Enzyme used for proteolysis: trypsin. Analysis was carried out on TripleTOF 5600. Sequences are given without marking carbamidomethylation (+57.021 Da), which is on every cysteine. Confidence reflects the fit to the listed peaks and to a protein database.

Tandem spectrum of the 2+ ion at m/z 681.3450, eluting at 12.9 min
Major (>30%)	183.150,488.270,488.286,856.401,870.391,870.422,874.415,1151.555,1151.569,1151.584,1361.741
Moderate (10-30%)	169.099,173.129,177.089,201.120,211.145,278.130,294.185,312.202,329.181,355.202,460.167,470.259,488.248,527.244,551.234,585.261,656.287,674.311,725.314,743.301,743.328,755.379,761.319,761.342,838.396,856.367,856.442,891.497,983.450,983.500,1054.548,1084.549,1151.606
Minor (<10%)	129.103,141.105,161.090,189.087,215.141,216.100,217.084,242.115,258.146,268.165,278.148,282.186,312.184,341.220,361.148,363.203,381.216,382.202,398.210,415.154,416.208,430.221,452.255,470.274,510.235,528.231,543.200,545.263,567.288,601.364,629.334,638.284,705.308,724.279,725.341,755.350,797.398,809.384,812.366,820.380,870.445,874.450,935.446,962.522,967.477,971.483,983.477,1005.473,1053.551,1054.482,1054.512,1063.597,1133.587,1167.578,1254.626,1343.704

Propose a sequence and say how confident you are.
SIQSEDTLPLTSA, probability 99%

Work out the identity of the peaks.
a2: 173.129
y2: 177.089
b2: 201.120
y3: 278.130
b3: 329.181
b4-H2O: 398.210
b4: 416.208
int(QSED): 460.167
y5-H2O: 470.259
y5: 488.270
b5-H2O: 527.244
b5-NH3: 528.231
b5: 545.263
y6: 601.364
b7-H2O: 743.328
b7: 761.342
b8-H2O: 856.401
b8: 874.415
b9: 971.483
b10: 1084.549
b11-H2O: 1167.578
b12-H2O: 1254.626

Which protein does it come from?
Enolase-phosphatase E1 (A0AAF5DAK8), residues 599 to 611; the same sequence is also encoded elsewhere (other genes: 1).

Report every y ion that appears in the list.
y2, y3, y5 and y6.

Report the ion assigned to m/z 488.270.
m/z 488.270 is y5: the last 5 residues (PLTSA), charge 1+.